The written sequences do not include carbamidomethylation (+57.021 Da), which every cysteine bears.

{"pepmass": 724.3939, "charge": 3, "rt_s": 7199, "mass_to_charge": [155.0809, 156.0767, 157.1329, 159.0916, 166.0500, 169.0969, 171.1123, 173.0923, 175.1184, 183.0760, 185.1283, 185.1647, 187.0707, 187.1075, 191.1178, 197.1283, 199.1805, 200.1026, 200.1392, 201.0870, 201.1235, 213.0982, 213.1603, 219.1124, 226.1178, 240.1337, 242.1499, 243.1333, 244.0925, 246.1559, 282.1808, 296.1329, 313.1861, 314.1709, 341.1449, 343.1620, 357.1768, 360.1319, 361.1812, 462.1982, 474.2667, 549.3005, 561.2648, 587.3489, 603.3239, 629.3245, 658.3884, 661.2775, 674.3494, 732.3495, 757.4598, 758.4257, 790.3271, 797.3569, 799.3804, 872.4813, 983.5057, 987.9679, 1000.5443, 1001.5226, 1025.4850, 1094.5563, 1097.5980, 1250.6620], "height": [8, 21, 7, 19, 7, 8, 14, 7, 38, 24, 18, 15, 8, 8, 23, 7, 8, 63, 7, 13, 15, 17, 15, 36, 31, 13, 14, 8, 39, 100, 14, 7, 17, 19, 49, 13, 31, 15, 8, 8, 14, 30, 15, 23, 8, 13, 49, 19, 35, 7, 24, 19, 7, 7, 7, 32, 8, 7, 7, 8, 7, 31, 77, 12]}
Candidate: FAVDGAIIVSTPQDVALIDAR (0.99)
Modified residues: none | Theoretical neutral mass: 2170.1634 Da | Mass error: -1.6 ppm | Share of listed intensity explained: 63% | Cleavages seen: 13 of 20 | Protein: Iron-sulfur cluster carrier protein (SPO1803, Q5LSG5) | Organism: Ruegeria pomeroyi
Fragment assignments: 175.1184 is y1; 246.1559 is y2; 361.1812 is y3; 474.2667 is y4; 587.3489 is y5; 658.3884 is y6; 757.4598 is y7; 872.4813 is y8; 1000.5443 is y9; 1097.5980 is y10; 549.3005 is y10^2+; 219.1124 is b2; 561.2648 is b6; 674.3494 is b7; 983.5057 is y9-NH3; 191.1178 is a2; 157.1329 is AI-CO internal; 169.0969 is VS-H2O internal; 171.1123 is AV internal; 185.1283 is AI internal; 185.1647 is IV-CO internal; 187.0707 is DA internal; 187.1075 is VS internal; 213.1603 is IV internal; 226.1178 is PQ internal; 242.1499 is GAI internal; 244.0925 is QD internal; 341.1449 is PQD internal; 343.1620 is QDV internal; 357.1768 is DGAI internal

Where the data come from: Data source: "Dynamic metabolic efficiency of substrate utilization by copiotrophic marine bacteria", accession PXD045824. Organisms in this study: Alteromonas macleodii and Ruegeria pomeroyi DSS-3. Sample details: strain: DSS-3; material: cells; medium: acetate. Digestion of the proteins employed trypsin. The data come from Orbitrap Fusion.